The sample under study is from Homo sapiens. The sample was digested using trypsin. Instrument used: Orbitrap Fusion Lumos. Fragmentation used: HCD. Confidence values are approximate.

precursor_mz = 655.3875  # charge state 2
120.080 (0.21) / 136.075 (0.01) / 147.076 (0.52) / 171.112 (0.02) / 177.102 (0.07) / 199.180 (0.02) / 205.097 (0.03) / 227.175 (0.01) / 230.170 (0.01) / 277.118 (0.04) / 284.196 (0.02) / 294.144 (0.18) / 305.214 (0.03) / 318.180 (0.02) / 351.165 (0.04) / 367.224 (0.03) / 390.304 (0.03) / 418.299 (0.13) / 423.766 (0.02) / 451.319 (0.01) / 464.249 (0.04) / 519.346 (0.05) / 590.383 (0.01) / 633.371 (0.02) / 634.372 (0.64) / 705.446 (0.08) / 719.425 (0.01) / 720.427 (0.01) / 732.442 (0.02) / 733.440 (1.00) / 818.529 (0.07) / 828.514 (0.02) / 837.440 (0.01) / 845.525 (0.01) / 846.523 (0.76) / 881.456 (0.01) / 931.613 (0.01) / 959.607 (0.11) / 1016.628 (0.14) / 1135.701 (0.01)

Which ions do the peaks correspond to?
147.076 y1 | 294.144 y2 | 351.165 y3 | 464.249 y4 | 418.299 b1 | 519.346 b2 | 634.372 b3 | 733.440 b4 | 846.523 b5 | 959.607 b6 | 1016.628 b7 | 277.118 y2-NH3 | 828.514 b5-H2O | 390.304 a1 | 705.446 a4 | 818.529 a5 | 931.613 a6 | 171.112 internal-IG | 177.102 internal-GF-CO | 199.180 internal-II-CO | 205.097 internal-GF | 227.175 internal-II | 284.196 internal-IIG | 318.180 internal-IGF | 120.080 Imm-F | 305.214 intact tag

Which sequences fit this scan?
[TMTpro]-ITDVIIGFQ
Chance of being right: 99%

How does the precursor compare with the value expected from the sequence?
The calculated value is m/z 655.3880, and the resulting error is -0.7 ppm.

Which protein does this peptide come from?
Myosin-9 (MYH9, P35579), residues 779 to 787.

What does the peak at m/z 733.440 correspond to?
mz=733.440; ion=b4; description=the first 4 residues (ITDV), charge 1+

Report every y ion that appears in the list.
y1, y2, y3 and y4.